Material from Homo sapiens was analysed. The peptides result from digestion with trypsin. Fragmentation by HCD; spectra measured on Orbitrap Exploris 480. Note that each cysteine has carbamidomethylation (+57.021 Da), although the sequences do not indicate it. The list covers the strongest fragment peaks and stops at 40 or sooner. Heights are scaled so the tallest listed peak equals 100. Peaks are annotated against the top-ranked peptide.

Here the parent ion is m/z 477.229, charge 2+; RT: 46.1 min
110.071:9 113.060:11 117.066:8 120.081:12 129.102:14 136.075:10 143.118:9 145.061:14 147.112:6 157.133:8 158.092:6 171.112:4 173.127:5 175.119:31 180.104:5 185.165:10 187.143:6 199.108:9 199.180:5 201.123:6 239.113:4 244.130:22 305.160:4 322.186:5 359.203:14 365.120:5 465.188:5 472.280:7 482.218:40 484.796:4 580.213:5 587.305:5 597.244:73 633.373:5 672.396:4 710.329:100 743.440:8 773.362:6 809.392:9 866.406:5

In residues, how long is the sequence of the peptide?
Residue count: 8.

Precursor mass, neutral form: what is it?
952.443 Da, i.e. (m/z − 1.00728) × 2.

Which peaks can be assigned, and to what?
175.119: y1, 322.186: y2, 482.218: y3, 597.244: y4, 710.329: y5, 809.392: y6, 145.061: b2, 244.130: b3, 158.092: y1-NH3, 305.160: y2-NH3, 465.188: y3-NH3, 580.213: y4-NH3, 117.066: a2, 120.081: imm(F)

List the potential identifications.
1. SGVIDCFR (confidence 99%)

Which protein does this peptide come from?
Electrogenic aspartate/glutamate antiporter SLC25A12, mitochondrial (SLC25A12, O75746), residues 558 to 565; number of other genes with the same peptide: 1.